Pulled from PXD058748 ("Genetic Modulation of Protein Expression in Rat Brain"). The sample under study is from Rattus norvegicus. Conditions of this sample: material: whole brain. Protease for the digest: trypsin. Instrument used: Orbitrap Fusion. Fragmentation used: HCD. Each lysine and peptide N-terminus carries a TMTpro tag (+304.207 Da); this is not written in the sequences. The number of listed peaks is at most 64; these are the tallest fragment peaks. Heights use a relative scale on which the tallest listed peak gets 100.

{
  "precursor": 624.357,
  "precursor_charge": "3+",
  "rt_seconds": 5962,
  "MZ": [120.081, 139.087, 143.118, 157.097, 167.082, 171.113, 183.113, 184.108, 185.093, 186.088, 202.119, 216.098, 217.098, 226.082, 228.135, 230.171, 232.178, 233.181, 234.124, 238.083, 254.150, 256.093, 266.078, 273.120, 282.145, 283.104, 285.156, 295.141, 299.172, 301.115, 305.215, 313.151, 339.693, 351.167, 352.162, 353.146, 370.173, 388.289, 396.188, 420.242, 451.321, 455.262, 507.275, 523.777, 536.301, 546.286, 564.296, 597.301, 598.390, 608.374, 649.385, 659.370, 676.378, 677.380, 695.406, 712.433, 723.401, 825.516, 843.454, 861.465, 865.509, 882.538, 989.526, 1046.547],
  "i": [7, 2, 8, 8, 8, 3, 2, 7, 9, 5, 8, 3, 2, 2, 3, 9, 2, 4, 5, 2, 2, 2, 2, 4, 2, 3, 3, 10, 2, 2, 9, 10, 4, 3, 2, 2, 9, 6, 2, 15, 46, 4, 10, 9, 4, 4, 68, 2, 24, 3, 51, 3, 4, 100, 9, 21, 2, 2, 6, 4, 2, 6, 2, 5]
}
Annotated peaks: y1 at 451.321 | y2 at 598.390 | y3 at 712.433 | y4 at 825.516 | y5 at 882.538 | b1 at 420.242 | b2 at 507.275 | b3 at 564.296 | b4 at 677.380 | b6 at 861.465 | b7 at 989.526 | b8 at 1046.547 | y3-NH3 at 695.406 | y5-NH3 at 865.509 | b3-H2O at 546.286 | b4-H2O at 659.370 | b6-H2O at 843.454 | a3 at 536.301 | a4 at 649.385 | internal GL-CO at 143.118 | internal PS-CO at 157.097 | internal PS-H2O at 167.082 | internal GL at 171.113 | internal PS at 185.093 | internal QG at 186.088 | internal SQ at 216.098 | internal LN at 228.135 | internal SQG at 273.120 | internal GLN at 285.156 | internal PSQ-H2O at 295.141 | internal QGL at 299.172 | internal PSQ at 313.151 | internal PSQG at 370.173 | internal PSQGLN at 597.301 | imm(F) at 120.081 | cleaved tag at 305.215
Best candidate: DSGLPSQGLNFK
Confidence: 99%
Share of listed intensity explained: 84%
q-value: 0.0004
Measured neutral mass: 1870.049 Da
Stretches of unproven order: P5-S6